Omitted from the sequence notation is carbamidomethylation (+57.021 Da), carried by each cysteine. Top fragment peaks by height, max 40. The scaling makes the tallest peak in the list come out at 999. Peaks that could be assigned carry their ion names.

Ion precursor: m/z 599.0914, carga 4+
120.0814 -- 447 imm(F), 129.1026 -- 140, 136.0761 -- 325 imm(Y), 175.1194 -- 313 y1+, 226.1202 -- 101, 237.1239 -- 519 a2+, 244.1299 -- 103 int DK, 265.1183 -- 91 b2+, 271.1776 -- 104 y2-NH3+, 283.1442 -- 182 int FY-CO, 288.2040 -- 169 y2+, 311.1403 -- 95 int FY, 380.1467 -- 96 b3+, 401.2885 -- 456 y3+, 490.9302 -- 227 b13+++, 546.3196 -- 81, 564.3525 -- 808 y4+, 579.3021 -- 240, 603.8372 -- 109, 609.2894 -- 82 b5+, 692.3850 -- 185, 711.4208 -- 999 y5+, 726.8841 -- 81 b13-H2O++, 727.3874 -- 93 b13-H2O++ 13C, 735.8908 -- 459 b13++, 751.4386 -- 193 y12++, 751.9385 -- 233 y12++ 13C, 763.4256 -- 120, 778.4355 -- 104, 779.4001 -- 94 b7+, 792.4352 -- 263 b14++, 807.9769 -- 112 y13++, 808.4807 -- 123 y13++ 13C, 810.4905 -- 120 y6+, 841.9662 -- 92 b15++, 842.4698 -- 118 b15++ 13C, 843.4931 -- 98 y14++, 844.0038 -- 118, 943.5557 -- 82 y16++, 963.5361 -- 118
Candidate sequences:
  TYDKTVALGHRLDIVFYLLR, probability 0.99
Modified residues: none | Elemental formula: C112H177N29O29 | Calculated mass: 2392.3267 Da | Intensity explained: 85% | Protein match: 26S proteasome non-ATPase regulatory subunit 6 (PSMD6, Q15008) | Position in protein: 127-146 | Protein's organism: Homo sapiens | Neutral mass: 2392.336 Da | Order taken from the database: T1-Y2, G9-D13

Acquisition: Sample: Homo sapiens. The protease here was trypsin. Fragmentation was carried out by HCD.